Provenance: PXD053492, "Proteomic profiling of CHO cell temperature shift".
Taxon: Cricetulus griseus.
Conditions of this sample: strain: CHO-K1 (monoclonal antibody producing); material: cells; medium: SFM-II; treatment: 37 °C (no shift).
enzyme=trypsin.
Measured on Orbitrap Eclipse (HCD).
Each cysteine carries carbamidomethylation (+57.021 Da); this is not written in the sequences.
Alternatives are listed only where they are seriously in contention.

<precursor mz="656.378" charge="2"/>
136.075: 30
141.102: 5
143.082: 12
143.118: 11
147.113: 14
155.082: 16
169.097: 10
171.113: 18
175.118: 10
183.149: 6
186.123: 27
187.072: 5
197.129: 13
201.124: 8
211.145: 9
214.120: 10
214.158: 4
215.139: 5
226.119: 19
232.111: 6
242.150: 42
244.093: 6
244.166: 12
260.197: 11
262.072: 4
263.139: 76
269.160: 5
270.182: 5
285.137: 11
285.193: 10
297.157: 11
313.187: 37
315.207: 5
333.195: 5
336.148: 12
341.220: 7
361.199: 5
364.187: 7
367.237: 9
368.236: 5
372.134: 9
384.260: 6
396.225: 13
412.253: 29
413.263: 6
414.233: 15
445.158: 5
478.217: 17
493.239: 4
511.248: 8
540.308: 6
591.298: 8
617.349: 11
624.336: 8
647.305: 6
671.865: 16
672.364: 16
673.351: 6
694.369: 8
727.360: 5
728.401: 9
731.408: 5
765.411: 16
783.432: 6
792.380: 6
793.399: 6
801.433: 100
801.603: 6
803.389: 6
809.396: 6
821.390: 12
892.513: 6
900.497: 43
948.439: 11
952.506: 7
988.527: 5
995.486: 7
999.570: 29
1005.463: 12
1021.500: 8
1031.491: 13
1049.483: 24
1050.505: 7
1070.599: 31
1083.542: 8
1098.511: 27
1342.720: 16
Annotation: 147.113 [y1], 478.217 [y4], 591.298 [y5], 801.433 [y7], 900.497 [y8], 999.570 [y9], 1070.599 [y10], 143.082 [b2], 242.150 [b3], 313.187 [b4], 412.253 [b5], 783.432 [y7-H2O], 214.158 [a3], 285.193 [a4], 384.260 [a5], 270.182 [internal VAV], 341.220 [internal AVAV]
Top candidate: AAVAVVPLISEDK, probability 0.99
Modifications: none; Chemical formula: C59H102N14O19; Theoretical neutral mass: 1310.7446 Da; Matched intensity: 35%